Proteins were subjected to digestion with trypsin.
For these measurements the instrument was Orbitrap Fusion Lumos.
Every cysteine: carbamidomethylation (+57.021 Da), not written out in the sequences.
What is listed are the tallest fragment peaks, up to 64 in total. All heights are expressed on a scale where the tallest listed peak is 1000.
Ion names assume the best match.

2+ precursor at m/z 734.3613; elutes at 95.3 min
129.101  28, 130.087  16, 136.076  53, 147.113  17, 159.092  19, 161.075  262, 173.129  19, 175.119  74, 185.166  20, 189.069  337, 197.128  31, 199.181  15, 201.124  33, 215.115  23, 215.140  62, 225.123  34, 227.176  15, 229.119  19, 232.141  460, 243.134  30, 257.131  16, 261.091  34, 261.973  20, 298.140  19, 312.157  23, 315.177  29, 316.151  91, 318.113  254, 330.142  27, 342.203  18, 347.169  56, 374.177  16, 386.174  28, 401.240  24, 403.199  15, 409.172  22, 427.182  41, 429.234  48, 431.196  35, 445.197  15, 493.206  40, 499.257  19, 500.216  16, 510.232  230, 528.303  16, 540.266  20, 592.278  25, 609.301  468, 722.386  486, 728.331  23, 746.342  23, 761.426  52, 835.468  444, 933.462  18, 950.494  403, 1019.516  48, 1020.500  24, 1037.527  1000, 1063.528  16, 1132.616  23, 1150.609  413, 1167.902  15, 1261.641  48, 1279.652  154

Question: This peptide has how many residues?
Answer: A total of 13 residues.

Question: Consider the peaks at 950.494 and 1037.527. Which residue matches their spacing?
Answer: The spacing comes out at 87.033. That corresponds to serine (S), residue mass 87.032.

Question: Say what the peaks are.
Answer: {"175.119": "y1", "232.141": "y2", "347.169": "y3", "510.232": "y4", "609.301": "y5", "722.386": "y6", "835.468": "y7", "950.494": "y8", "1037.527": "y9", "1150.609": "y10", "1279.652": "y11", "189.069": "b2", "318.113": "b3", "431.196": "b4", "746.342": "b7", "215.115": "y2-NH3", "330.142": "y3-NH3", "493.206": "y4-NH3", "592.278": "y5-NH3", "933.462": "y8-NH3", "1019.516": "y9-H2O", "1020.500": "y9-NH3", "1261.641": "y11-H2O", "500.216": "b5-H2O", "728.331": "b7-H2O", "161.075": "a2", "403.199": "a4", "173.129": "int. LS-CO", "199.181": "int. LI-CO", "201.124": "int. LS", "215.140": "int. EL-CO", "225.123": "int. EL-H2O", "227.176": "int. LI", "229.119": "int. DL", "243.134": "int. EL", "261.091": "int. ME", "298.140": "int. LSD-H2O", "316.151": "int. LSD", "342.203": "int. DLI", "374.177": "int. MEL", "429.234": "int. LSDL", "136.076": "imm(Y)"}

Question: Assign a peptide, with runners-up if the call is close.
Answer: GMELSDLIVYDGR
Match probability: 0.99

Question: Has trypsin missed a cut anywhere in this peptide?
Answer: None.

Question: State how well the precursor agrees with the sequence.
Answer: The calculated m/z equals 734.3610; accordingly, the error equals +0.4 ppm.

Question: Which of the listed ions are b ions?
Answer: b2, b3, b4 and b7.